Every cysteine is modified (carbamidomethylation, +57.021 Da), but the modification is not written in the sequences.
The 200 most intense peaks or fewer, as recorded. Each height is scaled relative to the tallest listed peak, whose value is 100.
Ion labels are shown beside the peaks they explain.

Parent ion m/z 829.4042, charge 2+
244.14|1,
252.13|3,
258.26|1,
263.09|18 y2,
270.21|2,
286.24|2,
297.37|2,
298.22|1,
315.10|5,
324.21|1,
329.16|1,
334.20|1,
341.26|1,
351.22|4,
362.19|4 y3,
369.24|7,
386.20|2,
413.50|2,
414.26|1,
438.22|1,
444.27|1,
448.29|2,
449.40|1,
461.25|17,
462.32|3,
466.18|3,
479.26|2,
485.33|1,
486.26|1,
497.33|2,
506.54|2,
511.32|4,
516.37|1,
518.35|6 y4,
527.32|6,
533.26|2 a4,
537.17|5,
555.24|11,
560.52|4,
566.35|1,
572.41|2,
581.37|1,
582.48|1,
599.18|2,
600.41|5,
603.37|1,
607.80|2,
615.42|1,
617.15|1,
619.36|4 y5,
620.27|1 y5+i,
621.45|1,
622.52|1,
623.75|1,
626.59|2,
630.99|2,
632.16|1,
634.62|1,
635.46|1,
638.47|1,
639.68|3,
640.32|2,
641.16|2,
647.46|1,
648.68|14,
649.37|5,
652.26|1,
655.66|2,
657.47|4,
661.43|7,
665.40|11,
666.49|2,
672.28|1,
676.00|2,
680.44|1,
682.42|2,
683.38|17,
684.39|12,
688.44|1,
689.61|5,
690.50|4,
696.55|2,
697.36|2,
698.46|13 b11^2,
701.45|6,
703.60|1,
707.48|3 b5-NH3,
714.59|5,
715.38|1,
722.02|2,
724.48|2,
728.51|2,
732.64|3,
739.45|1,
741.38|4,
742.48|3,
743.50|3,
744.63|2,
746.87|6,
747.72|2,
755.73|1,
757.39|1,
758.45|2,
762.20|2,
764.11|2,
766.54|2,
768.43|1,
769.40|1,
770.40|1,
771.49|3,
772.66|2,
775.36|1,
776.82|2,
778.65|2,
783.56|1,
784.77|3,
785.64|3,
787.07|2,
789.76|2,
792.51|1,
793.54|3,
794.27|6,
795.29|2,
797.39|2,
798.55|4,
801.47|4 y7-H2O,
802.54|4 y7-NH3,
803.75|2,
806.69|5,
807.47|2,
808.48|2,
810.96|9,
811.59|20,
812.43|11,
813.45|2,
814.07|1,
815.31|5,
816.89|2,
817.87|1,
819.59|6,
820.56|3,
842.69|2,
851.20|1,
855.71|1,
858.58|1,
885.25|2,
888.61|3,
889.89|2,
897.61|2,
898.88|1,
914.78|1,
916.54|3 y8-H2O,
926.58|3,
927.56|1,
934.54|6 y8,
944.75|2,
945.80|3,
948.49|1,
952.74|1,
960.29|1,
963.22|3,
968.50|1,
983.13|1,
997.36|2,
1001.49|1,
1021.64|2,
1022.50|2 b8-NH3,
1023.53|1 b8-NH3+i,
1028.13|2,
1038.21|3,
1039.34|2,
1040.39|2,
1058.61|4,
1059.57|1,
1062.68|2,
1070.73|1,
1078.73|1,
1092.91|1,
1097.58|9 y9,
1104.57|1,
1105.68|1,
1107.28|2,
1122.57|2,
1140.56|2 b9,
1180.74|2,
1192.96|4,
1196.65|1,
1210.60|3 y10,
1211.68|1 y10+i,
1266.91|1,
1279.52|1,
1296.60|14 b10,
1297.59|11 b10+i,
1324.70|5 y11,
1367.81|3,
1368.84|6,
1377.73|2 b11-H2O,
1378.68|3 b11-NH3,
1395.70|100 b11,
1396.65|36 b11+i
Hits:
- WFNLYDEATRVPF [confident, 99%]
Mods: none
Calculated mass: 1656.7936 Da
Share of listed intensity explained: 35%
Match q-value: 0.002
Neutral mass: 1656.794 Da
Specificity: one end was not made by the enzyme
Residues whose order the peaks leave open: W1-F2, D6-A8, P12-F13

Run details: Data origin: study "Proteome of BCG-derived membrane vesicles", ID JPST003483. Organism(s): Mycobacterium tuberculosis variant bovis BCG. Conditions of this sample: strain: BCG; material: membrane vesicles; extract: SDS-PAGE in-gel tryptic digest. Cleavage enzyme: trypsin. Data were collected on LTQ Orbitrap Velos Pro. The fragment scans are low resolution (about ±0.5 m/z).